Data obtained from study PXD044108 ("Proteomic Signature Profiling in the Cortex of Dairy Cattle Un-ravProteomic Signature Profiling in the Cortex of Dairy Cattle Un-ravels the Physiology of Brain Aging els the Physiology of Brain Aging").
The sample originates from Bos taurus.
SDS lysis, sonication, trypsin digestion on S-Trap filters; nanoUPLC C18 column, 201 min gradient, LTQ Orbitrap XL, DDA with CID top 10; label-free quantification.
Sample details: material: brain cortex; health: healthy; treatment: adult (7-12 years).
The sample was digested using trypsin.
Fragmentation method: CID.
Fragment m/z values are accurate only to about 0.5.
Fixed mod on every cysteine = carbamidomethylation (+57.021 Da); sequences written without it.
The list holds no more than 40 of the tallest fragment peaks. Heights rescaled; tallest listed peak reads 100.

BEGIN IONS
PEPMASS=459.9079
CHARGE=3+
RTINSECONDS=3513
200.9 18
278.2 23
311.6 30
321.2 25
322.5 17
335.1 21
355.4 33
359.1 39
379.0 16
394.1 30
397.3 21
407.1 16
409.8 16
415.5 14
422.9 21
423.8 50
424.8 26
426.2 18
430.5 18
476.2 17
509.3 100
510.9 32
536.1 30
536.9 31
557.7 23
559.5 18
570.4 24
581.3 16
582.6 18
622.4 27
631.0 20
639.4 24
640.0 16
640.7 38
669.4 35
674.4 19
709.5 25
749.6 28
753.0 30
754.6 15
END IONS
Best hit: VDKAVGVSIDCSK
Reliability: 99%
Also possible: none
Mods: only the fixed ones; Calculated mass: 1376.6970 Da; Precursor mass error: +3.6 ppm; Bonds covered: 7 of 12; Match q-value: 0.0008; Precursor neutral mass: 1376.702 Da
Peaks accounted for:
ion	m/z
y6 2+	355.4
b8 2+	379.0
y3	394.1
b4-NH3	397.3
y4	509.3
b6	570.4
y11 2+	582.6
y5	622.4
y12 2+	640.0
b7	669.4
y6	709.5